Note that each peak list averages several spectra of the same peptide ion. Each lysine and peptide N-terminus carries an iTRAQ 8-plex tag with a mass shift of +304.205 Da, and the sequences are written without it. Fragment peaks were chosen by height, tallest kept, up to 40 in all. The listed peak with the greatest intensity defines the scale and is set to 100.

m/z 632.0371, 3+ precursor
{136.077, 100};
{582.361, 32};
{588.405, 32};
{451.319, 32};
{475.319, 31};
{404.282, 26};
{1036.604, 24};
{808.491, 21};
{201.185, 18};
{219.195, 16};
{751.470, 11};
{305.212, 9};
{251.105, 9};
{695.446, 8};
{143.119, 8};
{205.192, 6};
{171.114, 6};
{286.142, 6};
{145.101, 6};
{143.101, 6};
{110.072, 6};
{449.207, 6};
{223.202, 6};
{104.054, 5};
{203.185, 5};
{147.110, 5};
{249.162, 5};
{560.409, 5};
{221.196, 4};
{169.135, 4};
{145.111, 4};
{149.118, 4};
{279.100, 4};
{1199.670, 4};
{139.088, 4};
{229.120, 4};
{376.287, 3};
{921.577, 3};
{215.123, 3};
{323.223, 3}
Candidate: VALYGIDYLMK
Certainty: almost certain
Next best: none close
Formula: C75[13C]14H144N18[15N]2O22S
Theoretical neutral mass: 1893.0895 Da
Backbone bonds with an ion: 10 of 10
Order not fixed by the main ion series: none
Identified fragments: 451.319 y1 | 582.361 y2 | 695.446 y3 | 404.282 b1 | 475.319 b2 | 588.405 b3 | 751.470 b4 | 808.491 b5 | 921.577 b6 | 1036.604 b7 | 1199.670 b8 | 376.287 a1 | 560.409 a3 | 143.119 internal GI-CO | 171.114 internal GI | 229.120 internal ID | 251.105 internal DY-CO | 279.100 internal DY | 286.142 internal GID | 449.207 internal YGID | 104.054 immonium M | 136.077 immonium Y | 305.212 whole tag

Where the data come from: Sampled organism(s): Escherichia coli. Fragmentation | HCD.